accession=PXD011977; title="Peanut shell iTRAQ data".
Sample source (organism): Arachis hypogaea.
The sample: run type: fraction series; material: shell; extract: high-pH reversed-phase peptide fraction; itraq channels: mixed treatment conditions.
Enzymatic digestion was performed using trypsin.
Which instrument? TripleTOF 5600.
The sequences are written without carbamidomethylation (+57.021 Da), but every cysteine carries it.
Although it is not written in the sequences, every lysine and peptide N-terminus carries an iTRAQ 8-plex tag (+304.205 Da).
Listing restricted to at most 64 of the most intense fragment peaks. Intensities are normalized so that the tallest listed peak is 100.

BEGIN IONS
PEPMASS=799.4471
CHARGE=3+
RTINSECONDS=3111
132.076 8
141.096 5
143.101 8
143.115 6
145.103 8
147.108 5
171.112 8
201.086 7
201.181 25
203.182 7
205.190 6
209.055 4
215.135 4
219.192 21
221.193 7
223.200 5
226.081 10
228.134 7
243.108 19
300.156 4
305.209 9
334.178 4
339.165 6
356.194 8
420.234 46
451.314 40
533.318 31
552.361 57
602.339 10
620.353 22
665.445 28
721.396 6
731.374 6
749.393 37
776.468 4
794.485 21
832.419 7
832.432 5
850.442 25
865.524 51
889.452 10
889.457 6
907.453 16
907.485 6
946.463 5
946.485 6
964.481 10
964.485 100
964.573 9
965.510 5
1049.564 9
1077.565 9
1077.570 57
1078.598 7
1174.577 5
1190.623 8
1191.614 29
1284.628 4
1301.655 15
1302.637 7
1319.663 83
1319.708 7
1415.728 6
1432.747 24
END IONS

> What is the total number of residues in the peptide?
Number of residues: 17.

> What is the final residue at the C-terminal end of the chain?
Lysine, written K.

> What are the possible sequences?
DLSETGGLNQLVAELTK [near certain, 99%]

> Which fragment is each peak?
b7 = 964.485, b10 = 1319.663, b8 = 1077.570, y2 = 552.361, y5 = 865.524, b1 = 420.234, y1 = 451.314, b4 = 749.393, b2 = 533.318, b9 = 1191.614, y3 = 665.445, b5 = 850.442, b11 = 1432.747, b3 = 620.353, y4 = 794.485, NQ internal = 243.108, b6 = 907.453, b10-H2O = 1301.655, b3-H2O = 602.339, whole tag = 305.209, a8 = 1049.564, GL internal = 171.112, LN internal = 228.134, b10-NH3 = 1302.637, AE internal = 201.086, GL-CO internal = 143.115, b7-H2O = 946.485, a4 = 721.396, b11-NH3 = 1415.728, b4-H2O = 731.374, b6-H2O = 889.457, b9-NH3 = 1174.577, b5-H2O = 832.432, y4-H2O = 776.468, VAE internal = 300.156, LT internal = 215.135

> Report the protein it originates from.
Delta-1-pyrroline-5-carboxylate synthase (Ahy_B04g072623, A0A444ZNE3), residues 592 to 608 (not unique: other genes encoding it, 1).

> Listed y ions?
y1, y2, y3, y4 and y5.

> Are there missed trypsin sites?
No site was missed.

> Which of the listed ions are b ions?
b1, b2, b3, b4, b5, b6, b7, b8, b9, b10 and b11.